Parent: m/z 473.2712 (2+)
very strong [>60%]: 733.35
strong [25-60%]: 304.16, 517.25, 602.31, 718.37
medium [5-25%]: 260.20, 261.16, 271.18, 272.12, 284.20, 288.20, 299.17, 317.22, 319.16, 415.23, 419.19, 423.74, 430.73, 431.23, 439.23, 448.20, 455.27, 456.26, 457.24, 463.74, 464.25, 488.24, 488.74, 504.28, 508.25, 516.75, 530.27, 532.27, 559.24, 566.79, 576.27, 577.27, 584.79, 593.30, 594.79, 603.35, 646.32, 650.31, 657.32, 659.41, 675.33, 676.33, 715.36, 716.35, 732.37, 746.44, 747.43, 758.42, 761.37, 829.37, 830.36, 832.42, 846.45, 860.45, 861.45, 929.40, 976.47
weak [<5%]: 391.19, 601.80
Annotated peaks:
y2 +ER 304.16
y3 +S 391.19
y4 +L 504.28
y5 +V 603.35
y6 +D 718.37
y7^2+ +K 423.74
y7-NH3^2+ 415.23
Peptide call: VKDVLSER (confident)
Modifications: none | Formula: C40H72N12O14 | Matched intensity: 17% | Cleavages seen: 6 of 7 | Precursor neutral mass: 944.528 Da | Residues the ladder does not order: E7-R8

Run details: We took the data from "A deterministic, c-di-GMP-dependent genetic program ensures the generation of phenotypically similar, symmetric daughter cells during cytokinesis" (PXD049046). This one is from Myxococcus xanthus. The protease here was trypsin. Instrument: Orbitrap Exploris 480 (fragmentation by HCD).